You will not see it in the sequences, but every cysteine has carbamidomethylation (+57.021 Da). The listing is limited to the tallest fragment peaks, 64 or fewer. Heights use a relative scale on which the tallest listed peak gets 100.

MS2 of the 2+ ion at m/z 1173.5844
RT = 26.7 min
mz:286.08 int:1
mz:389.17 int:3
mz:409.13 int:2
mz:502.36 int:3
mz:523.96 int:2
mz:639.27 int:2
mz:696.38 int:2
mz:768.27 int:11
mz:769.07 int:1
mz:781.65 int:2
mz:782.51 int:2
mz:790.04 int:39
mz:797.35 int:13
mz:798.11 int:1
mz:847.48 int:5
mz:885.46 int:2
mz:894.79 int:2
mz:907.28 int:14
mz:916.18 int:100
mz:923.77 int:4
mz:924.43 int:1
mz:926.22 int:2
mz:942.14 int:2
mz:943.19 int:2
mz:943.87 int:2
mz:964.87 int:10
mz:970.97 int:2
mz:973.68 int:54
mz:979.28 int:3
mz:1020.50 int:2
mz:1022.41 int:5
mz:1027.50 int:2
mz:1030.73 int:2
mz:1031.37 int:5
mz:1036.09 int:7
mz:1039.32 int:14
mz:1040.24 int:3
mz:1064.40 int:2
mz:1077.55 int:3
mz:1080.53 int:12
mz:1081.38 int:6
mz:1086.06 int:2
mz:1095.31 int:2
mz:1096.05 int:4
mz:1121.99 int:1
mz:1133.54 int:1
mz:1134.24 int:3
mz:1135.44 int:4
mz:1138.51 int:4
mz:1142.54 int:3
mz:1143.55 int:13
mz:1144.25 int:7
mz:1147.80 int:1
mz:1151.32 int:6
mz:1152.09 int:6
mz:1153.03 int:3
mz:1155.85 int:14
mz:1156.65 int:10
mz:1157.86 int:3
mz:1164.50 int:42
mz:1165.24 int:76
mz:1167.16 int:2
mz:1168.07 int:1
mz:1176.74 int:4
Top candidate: VWDDHDRDVKPGETGHLLTR [high, 99%]
Formula: C101H156N32O33
Theoretical neutral mass: 2345.1513 Da
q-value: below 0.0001
Species: Bacillus subtilis
Measured neutral mass: 2345.154 Da
Order taken from the database: V1-D3, R7-D8, P11-E13, T14-G15, L18-R20
Peak labels: 916.18 = y16++, 973.68 = y17++, 1164.50 = p-H2O++, 790.04 = y14++, 907.28 = b7-NH3, 1039.32 = b8, 797.35 = y7, 1080.53 = y10, 768.27 = b6, 964.87 = y17-H2O++ or y17-NH3++, 1081.38 = y10 isotope, 847.48 = y15++, 1022.41 = b8-NH3, 1138.51 = b9, 1040.24 = b8 isotope, 389.17 = y3, 502.36 = y4, 639.27 = y5, 769.07 = b6 isotope

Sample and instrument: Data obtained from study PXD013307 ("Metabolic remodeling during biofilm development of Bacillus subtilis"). The material is from Bacillus subtilis subsp. subtilis NCIB 3610 = ATCC 6051 = DSM 10. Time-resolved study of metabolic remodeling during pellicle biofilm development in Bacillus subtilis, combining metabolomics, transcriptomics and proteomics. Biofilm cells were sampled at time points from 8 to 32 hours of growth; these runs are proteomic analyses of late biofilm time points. Sample details: strain: NCIB 3610; material: pellicle biofilm cells; time: 32 h. Digest: trypsin. Fragmentation technique: HCD. Fragments were measured at unit resolution, so match them within 0.5 m/z.